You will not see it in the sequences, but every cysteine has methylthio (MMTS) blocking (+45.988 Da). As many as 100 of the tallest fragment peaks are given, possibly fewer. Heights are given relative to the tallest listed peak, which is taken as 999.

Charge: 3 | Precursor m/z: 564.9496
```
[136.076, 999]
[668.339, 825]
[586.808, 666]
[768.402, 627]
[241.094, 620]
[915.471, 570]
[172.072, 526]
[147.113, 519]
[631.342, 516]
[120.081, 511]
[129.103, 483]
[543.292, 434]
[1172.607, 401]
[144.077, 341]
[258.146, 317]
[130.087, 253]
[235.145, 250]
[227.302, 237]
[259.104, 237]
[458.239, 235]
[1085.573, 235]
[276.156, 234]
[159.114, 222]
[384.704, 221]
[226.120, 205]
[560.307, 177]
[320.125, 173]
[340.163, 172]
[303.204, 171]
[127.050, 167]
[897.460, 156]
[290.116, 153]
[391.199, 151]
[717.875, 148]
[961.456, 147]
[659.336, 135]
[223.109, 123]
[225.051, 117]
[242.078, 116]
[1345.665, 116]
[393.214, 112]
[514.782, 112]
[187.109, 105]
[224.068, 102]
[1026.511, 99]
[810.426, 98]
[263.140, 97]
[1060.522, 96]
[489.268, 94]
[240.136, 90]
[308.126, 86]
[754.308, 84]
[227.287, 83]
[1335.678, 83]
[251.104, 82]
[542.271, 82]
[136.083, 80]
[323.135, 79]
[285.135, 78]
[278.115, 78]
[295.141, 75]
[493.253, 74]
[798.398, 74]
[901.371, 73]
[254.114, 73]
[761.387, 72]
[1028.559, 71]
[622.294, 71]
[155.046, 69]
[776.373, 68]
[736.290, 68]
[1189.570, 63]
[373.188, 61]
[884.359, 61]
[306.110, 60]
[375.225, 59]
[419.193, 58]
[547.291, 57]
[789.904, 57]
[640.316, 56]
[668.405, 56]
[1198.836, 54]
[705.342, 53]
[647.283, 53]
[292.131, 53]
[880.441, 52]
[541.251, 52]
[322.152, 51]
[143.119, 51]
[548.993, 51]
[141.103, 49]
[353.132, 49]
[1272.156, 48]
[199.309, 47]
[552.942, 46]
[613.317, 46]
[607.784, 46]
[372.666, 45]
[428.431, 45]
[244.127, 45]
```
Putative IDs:
  NGSVYSGIFHAANVEK | very high
Calculated monoisotopic mass: 1691.8267 Da | Error: +0.1 ppm | Backbone bonds with an ion: 15 of 15
Interpreted peaks:
- 136.08: imm. Y
- 668.34: y12++
- 586.81: y11++
- 768.40: y7+
- 241.09: b3-H2O+
- 915.47: y8+
- 172.07: b2+
- 147.11: y1+
- 631.34: y6+
- 120.08: imm. F
- 129.10: y1-H2O+
- 543.29: y10++
- 1172.61: y11+
- 144.08: a2+
- 258.15: y2-H2O+
- 130.09: y1-NH3+
- 235.15: int. VY-CO
- 259.10: b3+
- 458.24: y8++
- 1085.57: y10+
- 276.16: y2+
- 159.11: int. SV-CO
- 384.70: y7++
- 560.31: y5+
- 340.16: b4-H2O+
- 897.46: y8-H2O+
- 290.12: int. YSG-H2O
- 717.88: y13++
- 659.34: y12-H2O++
- 223.11: int. YS-CO
- 242.08: b3-NH3+
- 514.78: y9++
- 187.11: int. SV
- 263.14: int. VY
- 489.27: y4+
- 308.13: int. YSG
- 1335.68: y12+
- 251.10: int. YS
- 285.14: int. FH
- 761.39: y14++
- 1028.56: y9+
- 155.05: b2-NH3+
- 375.23: y3+
- 789.90: y15++
- 647.28: b7-H2O+

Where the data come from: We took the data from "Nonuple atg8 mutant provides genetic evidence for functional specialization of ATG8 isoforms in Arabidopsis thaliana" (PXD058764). The sample was prepared from Arabidopsis thaliana. Sample conditions: strain: Col-0; material: seedlings, 7-day-old; extract: streptavidin pull-down of biotinylated proteins, on-bead trypsin digest. Cleaved with trypsin. Fragmentation by HCD; spectra measured on Orbitrap Exploris 480.